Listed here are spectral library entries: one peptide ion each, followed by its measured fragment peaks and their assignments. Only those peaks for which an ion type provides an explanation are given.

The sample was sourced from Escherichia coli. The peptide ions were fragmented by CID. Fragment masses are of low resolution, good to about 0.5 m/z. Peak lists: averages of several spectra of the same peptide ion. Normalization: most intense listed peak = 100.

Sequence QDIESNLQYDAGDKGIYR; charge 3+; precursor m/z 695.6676
- 318.80 (rel. int. 7) <y5^2>
- 339.10 (rel. int. 4) <b3-H2O>
- 340.10 (rel. int. 6) <b3-NH3>
- 404.90 (rel. int. 4) <y7^2>
- 440.40 (rel. int. 30) <y8^2>
- 468.20 (rel. int. 10) <b4-H2O>
- 497.90 (rel. int. 9) <y9^2>
- 508.30 (rel. int. 10) <y4>
- 579.40 (rel. int. 29) <y10^2>
- 636.40 (rel. int. 7) <y5>
- 643.50 (rel. int. 29) <y11^2>
- 669.20 (rel. int. 6) <b6-H2O>
- 670.10 (rel. int. 3) <b6-H2O M+1>
- 757.10 (rel. int. 30) <y13^2>
- 800.50 (rel. int. 100) <y14^2 or b7>
- 808.50 (rel. int. 6) <y7>
- 856.10 (rel. int. 13) <y15-H2O^2>
- 864.80 (rel. int. 53) <y15^2>
- 879.40 (rel. int. 5) <y8>
- 910.40 (rel. int. 10) <b8-H2O>
- 921.60 (rel. int. 33) <y16^2>
- 979.20 (rel. int. 3) <y17^2>
- 994.50 (rel. int. 5) <y9>
- 1157.50 (rel. int. 4) <y10>
- 1188.40 (rel. int. 10) <b10-H2O>
How sure: 0.99

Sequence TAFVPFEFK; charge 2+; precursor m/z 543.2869
- 173.00 (rel. int. 9) <b2>
- 294.20 (rel. int. 4) <y2>
- 320.00 (rel. int. 15) <b3>
- 391.20 (rel. int. 11) <a4>
- 419.10 (rel. int. 24) <b4>
- 420.10 (rel. int. 3) <b4 M+1>
- 457.30 (rel. int. 12) <y7^2>
- 534.00 (rel. int. 13) <p-H2O^2>
- 667.20 (rel. int. 100) <y5>
- 668.30 (rel. int. 34) <y5 M+1>
- 766.20 (rel. int. 41) <y6>
- 774.20 (rel. int. 3) <b7-H2O>
- 913.30 (rel. int. 98) <y7>
- 914.30 (rel. int. 44) <y7 M+1>
- 939.30 (rel. int. 2) <b8>
How sure: 0.99

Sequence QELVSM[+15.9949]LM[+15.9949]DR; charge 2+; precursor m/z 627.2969
- 240.10 (rel. int. 4) <b2-H2O>
- 354.20 (rel. int. 12) <b3-NH3>
- 371.30 (rel. int. 4) <b3>
- 437.10 (rel. int. 6) <y3>
- 452.20 (rel. int. 5) <b4-H2O>
- 453.20 (rel. int. 13) <b4-NH3>
- 454.30 (rel. int. 3) <b4-NH3 M+1>
- 470.30 (rel. int. 5) <b4>
- 550.40 (rel. int. 13) <y4>
- 554.40 (rel. int. 15) <y9-H2O^2>
- 697.30 (rel. int. 9) <y5>
- 698.30 (rel. int. 5) <y5 M+1>
- 766.40 (rel. int. 6) <y6-H2O>
- 784.30 (rel. int. 100) <y6>
- 785.30 (rel. int. 25) <y6 M+1>
- 883.40 (rel. int. 16) <y7>
- 884.40 (rel. int. 6) <y7 M+1>
- 996.50 (rel. int. 14) <y8>
- 997.40 (rel. int. 7) <y8 M+1>
- 1061.50 (rel. int. 3) <b9-H2O>
How sure: 0.99

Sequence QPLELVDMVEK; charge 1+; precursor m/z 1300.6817
- 506.30 (rel. int. 2) <y4>
- 778.30 (rel. int. 2) <b7-NH3>
- 1075.50 (rel. int. 3) <y9>
- 1076.60 (rel. int. 1) <y9 M+1>
- 1282.80 (rel. int. 35) <p-H2O>
- 1283.60 (rel. int. 100) <p-NH3>
How sure: 0.99

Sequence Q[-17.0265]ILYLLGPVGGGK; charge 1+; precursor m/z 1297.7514
- 501.30 (rel. int. 46) <b4>
- 514.40 (rel. int. 48) <y6>
- 515.40 (rel. int. 5) <y6 M+1>
- 571.50 (rel. int. 100) <y7>
- 572.40 (rel. int. 5) <y7 M+1>
- 614.20 (rel. int. 63) <b5>
- 684.30 (rel. int. 49) <y8>
- 727.20 (rel. int. 23) <b6>
- 784.20 (rel. int. 36) <b7>
- 797.40 (rel. int. 29) <y9>
- 798.50 (rel. int. 6) <y9 M+1>
- 960.50 (rel. int. 27) <y10>
- 1037.60 (rel. int. 18) <b10>
- 1038.70 (rel. int. 7) <b10 M+1>
- 1073.80 (rel. int. 19) <y11>
- 1074.80 (rel. int. 4) <y11 M+1>
- 1279.60 (rel. int. 40) <p-H2O>
How sure: 0.99